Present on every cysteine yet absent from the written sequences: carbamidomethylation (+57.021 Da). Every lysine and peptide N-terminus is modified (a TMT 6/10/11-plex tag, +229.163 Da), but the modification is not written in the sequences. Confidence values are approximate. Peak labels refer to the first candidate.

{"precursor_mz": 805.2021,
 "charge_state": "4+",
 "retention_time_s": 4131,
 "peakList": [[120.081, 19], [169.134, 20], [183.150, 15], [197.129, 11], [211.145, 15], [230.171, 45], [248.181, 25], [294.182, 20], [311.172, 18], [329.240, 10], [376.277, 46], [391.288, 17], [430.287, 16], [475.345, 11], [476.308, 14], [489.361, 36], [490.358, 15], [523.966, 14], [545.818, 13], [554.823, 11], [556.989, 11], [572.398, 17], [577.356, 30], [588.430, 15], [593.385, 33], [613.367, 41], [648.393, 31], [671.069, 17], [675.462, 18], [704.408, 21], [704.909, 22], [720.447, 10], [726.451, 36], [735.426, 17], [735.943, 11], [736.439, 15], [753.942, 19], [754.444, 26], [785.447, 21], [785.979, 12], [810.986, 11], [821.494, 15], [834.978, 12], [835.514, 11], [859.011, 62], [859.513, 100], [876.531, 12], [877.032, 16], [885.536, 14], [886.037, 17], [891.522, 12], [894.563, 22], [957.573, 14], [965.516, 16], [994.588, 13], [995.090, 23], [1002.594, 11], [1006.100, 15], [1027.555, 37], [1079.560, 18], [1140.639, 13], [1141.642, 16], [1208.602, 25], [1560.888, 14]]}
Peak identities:
- imm F, 120.081
- tag ion, 230.171
- int PPV, 294.182
- y(1), 376.277
- b(2), 430.287
- y(2), 475.345
- y(3), 572.398
- b(3), 577.356
- b(4), 648.393
- y(10)^2, 704.408
- y(10)^2 iso1, 704.909
- b(5), 735.426
- y(11)^2, 753.942
- y(11)^2 iso1, 754.444
- y(13)^2, 859.011
- y(13)^2 iso1, 859.513
- y(6), 894.563
- b(7), 965.516
- b(8), 1079.560
- b(9), 1208.602
Top hit: SLFASTENEPPVPLVGNWRPPQPVK [99%]
Chemical formula: C143[13C]8H235N35[15N]2O40
Monoisotopic mass: 3216.7701 Da
Matched intensity: 44%
Cleavages seen: 14 of 24
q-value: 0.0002
Observed mass: 3216.779 Da

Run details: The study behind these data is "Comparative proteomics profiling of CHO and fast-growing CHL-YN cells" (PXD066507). The sample material stems from Cricetulus griseus. Sample details: tmt channels: CHO-K1-IgG cells, CHL-YN-IgG cells, lung tissue (triplicates); fraction: 24. The proteins were cleaved with trypsin. The mass spectrometer used was Orbitrap Fusion Lumos, with HCD as the fragmentation method.